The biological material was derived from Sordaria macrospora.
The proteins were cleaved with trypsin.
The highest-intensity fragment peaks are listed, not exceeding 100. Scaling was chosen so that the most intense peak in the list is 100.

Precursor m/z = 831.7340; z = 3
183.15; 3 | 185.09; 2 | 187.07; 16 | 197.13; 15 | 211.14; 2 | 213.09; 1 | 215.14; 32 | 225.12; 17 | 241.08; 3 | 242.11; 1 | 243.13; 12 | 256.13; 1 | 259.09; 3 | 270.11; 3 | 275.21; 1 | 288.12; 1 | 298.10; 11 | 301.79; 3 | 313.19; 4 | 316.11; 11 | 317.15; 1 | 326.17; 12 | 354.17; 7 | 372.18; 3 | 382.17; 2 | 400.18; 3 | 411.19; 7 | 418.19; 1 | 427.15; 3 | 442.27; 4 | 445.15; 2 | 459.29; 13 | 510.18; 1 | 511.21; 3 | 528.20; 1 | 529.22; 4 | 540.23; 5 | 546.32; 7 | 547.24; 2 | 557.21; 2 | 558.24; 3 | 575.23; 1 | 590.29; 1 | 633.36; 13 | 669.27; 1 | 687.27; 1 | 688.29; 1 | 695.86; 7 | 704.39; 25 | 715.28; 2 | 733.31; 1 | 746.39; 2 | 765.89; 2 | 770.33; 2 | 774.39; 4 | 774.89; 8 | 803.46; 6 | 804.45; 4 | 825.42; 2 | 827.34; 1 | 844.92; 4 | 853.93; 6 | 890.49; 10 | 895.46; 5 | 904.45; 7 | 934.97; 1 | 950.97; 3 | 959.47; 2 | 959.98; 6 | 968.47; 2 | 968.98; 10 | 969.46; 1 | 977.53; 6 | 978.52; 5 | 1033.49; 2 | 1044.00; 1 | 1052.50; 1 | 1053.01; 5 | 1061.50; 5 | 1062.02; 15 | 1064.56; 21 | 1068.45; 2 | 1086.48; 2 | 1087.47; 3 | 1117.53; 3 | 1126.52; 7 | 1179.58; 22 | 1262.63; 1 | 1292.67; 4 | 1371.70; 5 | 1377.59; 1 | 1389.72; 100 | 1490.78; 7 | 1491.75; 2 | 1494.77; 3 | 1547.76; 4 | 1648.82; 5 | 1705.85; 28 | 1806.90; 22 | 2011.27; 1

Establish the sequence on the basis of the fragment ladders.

The uncharged mass of the precursor at m/z 831.7340 (3+) is 2492.180 Da.

y ions, from the C-terminus, starting at water plus a proton (19.018):
y2 275.21: +256.19 = possibly K + K
y4 459.29: +184.08 = a gap that may be P + S (this step gives no order)
y5 546.32: +87.03 = S
y6 633.36: +87.04 = S
y7 704.39: +71.03 = A
y8 803.46: +99.07 = V
y9 890.49: +87.03 = S
y10 977.53: +87.04 = S
y11 1064.56: +87.03 = S
y12 1179.58: +115.02 = D
y13 1292.67: +113.09 = L/I
y14 1389.72: +97.05 = P
y15 1490.78: +101.06 = T
y(n) 1705.85: +215.07 = a gap of unknown composition
y(n) 1806.90: +101.05 = T
From the final y ion to the whole peptide (MH+): 686.29 = a gap of unknown composition

b series from the N-terminal end, starting value H+ (1.007):
b2 243.13: +242.12 = a gap that may be E + L/I, or K + N (this step gives no order)
b3 372.18: +129.05 = E
b(n) 558.24: +186.06 = a gap that may be W, or A + D, or E + G (this step gives no order)
b(n) 687.27: +129.03 = E

That gives [gap 242.12]E[gap 186.06]ET[gap 215.07]TPLDSSSVASS[gap 184.08][gap 256.19]; these steps do not settle the rest. I and L are not distinguished.

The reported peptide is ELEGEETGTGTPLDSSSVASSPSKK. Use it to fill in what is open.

242.12 Da is EL, whose residues add up to 242.127.
186.06 Da is GE, whose residues add up to 186.064.
215.07 Da is GTG, whose residues add up to 215.091.
184.08 Da is PS, whose residues add up to 184.085.
256.19 Da is KK, whose residues add up to 256.190.
Peptide mass: 2492.177 Da (calculated).

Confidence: very high
Ion assignments: 183.15 is internal PL-CO, 185.09 is internal SP, 187.07 is internal EG, 211.14 is internal PL, 215.14 is a2, 225.12 is b2-H2O, 241.08 is internal EE-H2O, 243.13 is b2, 256.13 is internal GTP, 259.09 is internal EE, 270.11 is internal ETG-H2O, 275.21 is y2, 288.12 is internal ETG, 298.10 is internal EGE-H2O, 313.19 is internal PSK, 316.11 is internal EGE, 326.17 is internal PLD, 354.17 is b3-H2O, 372.18 is b3, 411.19 is b4-H2O, 442.27 is y4-NH3, 445.15 is internal EGEE, 459.29 is y4, 540.23 is b5-H2O, 546.32 is y5, 558.24 is b5, 590.29 is y12^2, 633.36 is y6, 669.27 is b6-H2O, 687.27 is b6, 704.39 is y7, 765.89 is y16-NH3^2, 770.33 is b7-H2O, 774.39 is y16^2, 803.46 is y8, 827.34 is b8-H2O, 844.92 is y18-NH3^2, 890.49 is y9, 959.47 is y20-H2O^2, 959.98 is y20-NH3^2, 968.47 is y20^2, 977.53 is y10, 1052.50 is y22-H2O^2, 1053.01 is y22-NH3^2, 1061.50 is y22^2, 1064.56 is y11, 1117.53 is y23-NH3^2, 1179.58 is y12, 1292.67 is y13, 1371.70 is y14-H2O, 1389.72 is y14, 1490.78 is y15, 1547.76 is y16, 1648.82 is y17, 1705.85 is y18, 1806.90 is y19